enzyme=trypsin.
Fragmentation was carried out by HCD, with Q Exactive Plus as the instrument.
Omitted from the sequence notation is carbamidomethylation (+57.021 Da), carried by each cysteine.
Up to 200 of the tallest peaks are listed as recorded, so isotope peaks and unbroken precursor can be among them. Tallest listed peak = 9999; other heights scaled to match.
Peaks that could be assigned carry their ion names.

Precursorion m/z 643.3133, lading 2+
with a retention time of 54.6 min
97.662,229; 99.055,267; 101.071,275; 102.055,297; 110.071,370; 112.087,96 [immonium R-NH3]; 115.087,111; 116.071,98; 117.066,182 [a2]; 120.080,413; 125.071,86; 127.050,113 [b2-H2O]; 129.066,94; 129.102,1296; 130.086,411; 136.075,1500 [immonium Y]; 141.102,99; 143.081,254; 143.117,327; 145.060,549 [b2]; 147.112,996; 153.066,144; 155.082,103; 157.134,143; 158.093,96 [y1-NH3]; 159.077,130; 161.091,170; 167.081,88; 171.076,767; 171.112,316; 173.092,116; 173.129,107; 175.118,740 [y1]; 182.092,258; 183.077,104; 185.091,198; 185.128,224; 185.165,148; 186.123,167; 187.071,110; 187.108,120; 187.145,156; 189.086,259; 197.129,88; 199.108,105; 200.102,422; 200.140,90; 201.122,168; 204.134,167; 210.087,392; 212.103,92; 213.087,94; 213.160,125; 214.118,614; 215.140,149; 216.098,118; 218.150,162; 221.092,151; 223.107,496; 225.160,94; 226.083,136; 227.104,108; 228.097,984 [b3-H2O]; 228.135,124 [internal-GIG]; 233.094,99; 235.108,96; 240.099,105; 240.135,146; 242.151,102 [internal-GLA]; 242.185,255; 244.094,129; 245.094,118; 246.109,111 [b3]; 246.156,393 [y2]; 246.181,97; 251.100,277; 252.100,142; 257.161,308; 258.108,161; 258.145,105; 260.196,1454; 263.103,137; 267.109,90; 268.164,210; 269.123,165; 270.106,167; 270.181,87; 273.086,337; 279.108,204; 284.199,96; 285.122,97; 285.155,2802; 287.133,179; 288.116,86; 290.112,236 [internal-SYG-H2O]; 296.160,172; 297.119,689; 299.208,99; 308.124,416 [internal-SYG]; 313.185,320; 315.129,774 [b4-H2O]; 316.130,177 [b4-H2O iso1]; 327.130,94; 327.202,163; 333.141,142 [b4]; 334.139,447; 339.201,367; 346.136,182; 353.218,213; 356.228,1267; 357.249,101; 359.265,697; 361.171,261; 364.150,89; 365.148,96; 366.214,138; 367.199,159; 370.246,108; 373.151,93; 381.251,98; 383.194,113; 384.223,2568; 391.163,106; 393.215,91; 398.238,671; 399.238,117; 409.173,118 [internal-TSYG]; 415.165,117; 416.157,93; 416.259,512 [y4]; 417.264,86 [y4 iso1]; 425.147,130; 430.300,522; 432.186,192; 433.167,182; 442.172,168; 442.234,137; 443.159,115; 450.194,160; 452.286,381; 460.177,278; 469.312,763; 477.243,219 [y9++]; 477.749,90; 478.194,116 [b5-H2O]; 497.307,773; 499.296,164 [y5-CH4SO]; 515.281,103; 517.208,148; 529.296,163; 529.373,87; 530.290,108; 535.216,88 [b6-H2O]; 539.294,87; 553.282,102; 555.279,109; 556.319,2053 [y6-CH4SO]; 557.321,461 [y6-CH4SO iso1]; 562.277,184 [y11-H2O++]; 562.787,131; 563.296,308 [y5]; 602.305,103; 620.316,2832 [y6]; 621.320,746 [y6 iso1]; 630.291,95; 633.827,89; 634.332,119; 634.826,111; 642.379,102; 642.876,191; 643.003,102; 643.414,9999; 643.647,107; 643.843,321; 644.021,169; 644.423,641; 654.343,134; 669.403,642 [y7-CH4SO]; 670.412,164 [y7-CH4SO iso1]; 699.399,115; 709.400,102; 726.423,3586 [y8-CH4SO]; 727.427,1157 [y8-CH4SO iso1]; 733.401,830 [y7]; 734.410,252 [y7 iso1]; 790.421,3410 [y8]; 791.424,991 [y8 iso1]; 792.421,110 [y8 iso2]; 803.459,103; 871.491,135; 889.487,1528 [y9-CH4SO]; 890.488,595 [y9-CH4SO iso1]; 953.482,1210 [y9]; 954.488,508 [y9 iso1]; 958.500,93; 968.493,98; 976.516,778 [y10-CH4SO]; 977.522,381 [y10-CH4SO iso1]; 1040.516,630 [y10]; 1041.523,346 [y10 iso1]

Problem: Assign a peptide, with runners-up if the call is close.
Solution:
1. GSTSYGIGM[+15.9949]GLAR	99%